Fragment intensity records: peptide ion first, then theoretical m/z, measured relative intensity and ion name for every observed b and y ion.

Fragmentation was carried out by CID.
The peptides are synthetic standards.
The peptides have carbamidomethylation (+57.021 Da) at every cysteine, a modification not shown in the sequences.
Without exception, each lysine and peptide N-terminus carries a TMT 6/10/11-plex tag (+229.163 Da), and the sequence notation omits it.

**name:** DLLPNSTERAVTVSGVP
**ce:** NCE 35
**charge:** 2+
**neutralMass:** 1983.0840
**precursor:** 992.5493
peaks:
345.1971 <4> [b1]
458.2609 <4> [y5]
571.3653 <9> [b3]
628.3458 <3> [b9++]
713.3986 <3> [b11++]
763.9224 <3> [b12++]
782.4610 <1> [b5]
813.4567 <9> [b13++]
856.9727 <7> [b14++]
885.5153 <68> [y9]
935.0176 <100> [b16++]
970.5406 <2> [b7]
1099.5833 <2> [b8]
1413.7333 <12> [y14]
1425.7899 <2> [b11]
1526.8173 <2> [y15]
1639.9014 <2> [y16]

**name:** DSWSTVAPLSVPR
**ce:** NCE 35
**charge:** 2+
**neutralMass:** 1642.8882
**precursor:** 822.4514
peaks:
272.1717 <9> [y2]
345.1971 <32> [b1]
371.2401 <5> [y3]
432.2292 <20> [b2]
458.2722 <3> [y4]
571.3562 <3> [y5]
618.3085 <19> [b3]
650.3564 <3> [y12++]
668.4090 <70> [y6]
705.3405 <19> [b4]
739.4461 <65> [y7]
806.3882 <31> [b5]
838.5145 <27> [y8]
905.4566 <52> [b6]
939.5622 <32> [y9]
976.4937 <100> [b7]
1026.5942 <59> [y10]
1073.5465 <3> [b8]
1186.6306 <7> [b9]
1212.6736 <28> [y11]
1273.6626 <9> [b10]
1299.7056 <52> [y12]
1372.7310 <7> [b11]
1469.7838 <4> [b12]

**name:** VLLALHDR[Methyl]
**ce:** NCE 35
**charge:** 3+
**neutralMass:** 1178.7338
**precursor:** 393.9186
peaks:
189.1346 <17> [y1]
304.1616 <30> [y2]
313.1745 <18> [y5++]
329.2386 <4> [b1]
426.2585 <1> [y7++]
438.7971 <8> [b6++]
441.2205 <100> [y3]
442.3227 <40> [b2]
496.3105 <8> [b7++]
554.3045 <33> [y4]
555.4067 <48> [b3]
625.3416 <20> [y5]
626.4438 <84> [b4]
738.4257 <2> [y6]
739.5280 <24> [b5]

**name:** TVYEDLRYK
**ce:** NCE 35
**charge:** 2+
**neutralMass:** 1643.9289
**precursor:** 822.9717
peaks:
331.2179 <6> [b1]
376.2757 <3> [y1]
404.7657 <5> [y4++]
430.2863 <8> [b2]
539.3391 <8> [y2]
553.8058 <3> [b7++]
593.3496 <6> [b3]
608.3322 <1> [y7++]
635.3375 <1> [b8++]
657.8664 <1> [y8++]
695.4402 <3> [y3]
722.3922 <12> [b4]
808.5242 <100> [y4]
837.4192 <85> [b5]
923.5512 <8> [y5]
950.5032 <2> [b6]
1052.5938 <3> [y6]
1106.6044 <3> [b7]
1215.6571 <8> [y7]
1269.6677 <2> [b8]
1314.7255 <6> [y8]

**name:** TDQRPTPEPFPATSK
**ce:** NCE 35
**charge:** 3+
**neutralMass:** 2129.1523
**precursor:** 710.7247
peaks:
331.2179 <3> [b1]
365.7059 <4> [b4++]
366.7263 <6> [y5++]
376.2757 <4> [y1]
446.2448 <62> [b2]
463.3078 <6> [y2]
464.7561 <2> [b6++]
488.7869 <2> [y7++]
513.2825 <1> [b7++]
564.3555 <14> [y3]
574.3034 <1> [b3]
577.8038 <46> [b8++]
601.8346 <2> [y9++]
626.3302 <5> [b9++]
635.3926 <6> [y4]
699.8644 <14> [b10++]
700.8848 <3> [y11++]
730.4045 <3> [b4]
732.4453 <32> [y5]
748.3907 <3> [b11++]
778.9354 <2> [y12++]
783.9093 <6> [b12++]
834.4332 <41> [b13++]
842.9647 <100> [y13++]
877.9492 <2> [b14++]
879.5137 <2> [y6]
900.4781 <4> [y14++]
976.5665 <28> [y7]
1154.6003 <5> [b8]
1202.6619 <3> [y9]
1398.7214 <3> [b10]
1400.7623 <4> [y11]

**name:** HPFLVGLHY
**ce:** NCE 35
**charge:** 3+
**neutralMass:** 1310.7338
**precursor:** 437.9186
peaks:
182.0812 <2> [y1]
232.6446 <2> [b2++]
245.1264 <6> [y4++]
294.6606 <2> [y5++]
306.1788 <39> [b3++]
319.1401 <8> [y2]
351.2027 <2> [y6++]
362.7208 <47> [b4++]
367.2291 <76> [b1]
412.2550 <12> [b5++]
440.7657 <4> [b6++]
464.2819 <3> [b2]
473.2633 <100> [y8++]
489.2456 <19> [y4]
497.3078 <10> [b7++]
565.8372 <11> [b8++]
588.3140 <30> [y5]
611.3503 <6> [b3]
701.3981 <31> [y6]
724.4344 <4> [b4]
848.4665 <2> [y7]
880.5242 <1> [b6]

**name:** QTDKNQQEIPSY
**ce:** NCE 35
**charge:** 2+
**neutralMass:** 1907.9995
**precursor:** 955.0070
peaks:
366.1660 <2> [y3]
574.3034 <7> [b3]
587.3350 <1> [b6++]
651.3643 <5> [b7++]
715.8856 <59> [b8++]
772.4277 <100> [b9++]
820.9540 <2> [b10++]
864.4098 <5> [y7]
1173.6628 <1> [b6]
1301.7214 <1> [b7]
1335.7106 <4> [y9]
1430.7640 <2> [b8]
1543.8480 <7> [b9]

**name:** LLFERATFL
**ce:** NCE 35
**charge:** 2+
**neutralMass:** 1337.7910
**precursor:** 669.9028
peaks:
279.1703 <10> [y2]
343.2543 <42> [b1]
444.7789 <36> [b5++]
456.3383 <33> [b2]
480.2974 <6> [b6++]
530.8213 <29> [b7++]
603.4067 <36> [b3]
604.3555 <52> [b8++]
607.3562 <46> [y5]
732.4493 <52> [b4]
736.3988 <13> [y6]
883.4672 <59> [y7]
888.5505 <3> [b5]
959.5876 <1> [b6]
996.5513 <100> [y8]
1060.6353 <9> [b7]
1207.7036 <2> [b8]